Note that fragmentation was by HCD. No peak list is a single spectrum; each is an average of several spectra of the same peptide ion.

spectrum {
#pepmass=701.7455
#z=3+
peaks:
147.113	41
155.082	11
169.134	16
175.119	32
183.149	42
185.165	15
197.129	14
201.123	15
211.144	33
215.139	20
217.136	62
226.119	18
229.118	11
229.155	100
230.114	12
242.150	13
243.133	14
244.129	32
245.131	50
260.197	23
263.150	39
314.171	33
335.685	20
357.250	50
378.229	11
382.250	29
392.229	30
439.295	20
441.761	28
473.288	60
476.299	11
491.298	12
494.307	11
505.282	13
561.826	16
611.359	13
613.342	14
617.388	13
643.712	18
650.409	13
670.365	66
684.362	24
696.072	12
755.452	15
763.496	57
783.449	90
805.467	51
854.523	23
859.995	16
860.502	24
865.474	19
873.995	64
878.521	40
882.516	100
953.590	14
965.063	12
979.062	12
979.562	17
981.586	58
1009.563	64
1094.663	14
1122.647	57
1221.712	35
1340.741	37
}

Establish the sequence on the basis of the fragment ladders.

The precursor ion at m/z 701.7455 carries charge 3+, so its neutral mass is 2102.215 Da.

Starting from water plus a proton (19.018), the y series reads from the C-terminus:
y1 147.113: +128.095 = K
y2 260.197: +113.084 = L/I
y3 357.250: +97.053 = P
y4 494.307: +137.057 = H
y5 650.409: +156.102 = R
y6 763.496: +113.087 = L/I
y7 878.521: +115.025 = D
y8 1009.563: +131.042 = M
y9 1122.647: +113.084 = L/I
y10 1221.712: +99.065 = V
From: last y ion; to: whole peptide (MH+); difference: 881.51 = an unread stretch

Reading the b ions from the N-terminus, with a proton (1.007) as the start:
b? 613.342: +612.335 = an unread stretch
b? 670.365: +57.023 = G
b? 783.449: +113.084 = L/I
b? 882.516: +99.067 = V
b? 981.586: +99.070 = V
b? 1094.663: +113.077 = L/I
b? 1340.741: +246.078 = a gap that could be D + M

These steps get as far as {612.335}GLVVLMDLRHPLK, leaving the gaps open. Leu and Ile weigh the same, so both are written L.

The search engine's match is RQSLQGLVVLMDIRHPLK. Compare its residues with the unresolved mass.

Gap 612.335 -> RQSLQ (612.334)
The whole peptide comes to 2102.215 Da, against 2102.215 measured.

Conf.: 0.99
Peak identities:
mz,ion
147.113,y_1+
183.149,internal-PL-CO
201.123,internal-SL
211.144,internal-PL
217.136,internal-LM-CO
229.118,internal-DI
242.150,internal-LQ
245.131,internal-LM
260.197,y_2+
335.685,b_6++
357.250,y_3+
382.250,y_6++
392.229,b_7++
441.761,b_8++
476.299,y_4-H2O+
491.298,b_9++
494.307,y_4+
505.282,y_8++
561.826,y_9++
611.359,y_10++
613.342,b_5+
650.409,y_5+
670.365,b_6+
696.072,p-NH3+++
755.452,a_7+
763.496,y_6+
783.449,b_7+
805.467,b_14++
854.523,a_8+
873.995,b_15++
878.521,y_7+
882.516,b_8+
953.590,a_9+
965.063,y_17-H2O++
979.062,b_17++
979.562,b_17++ M+1
981.586,b_9+
1009.563,y_8+
1094.663,b_10+
1122.647,y_9+
1221.712,y_10+
1340.741,b_12+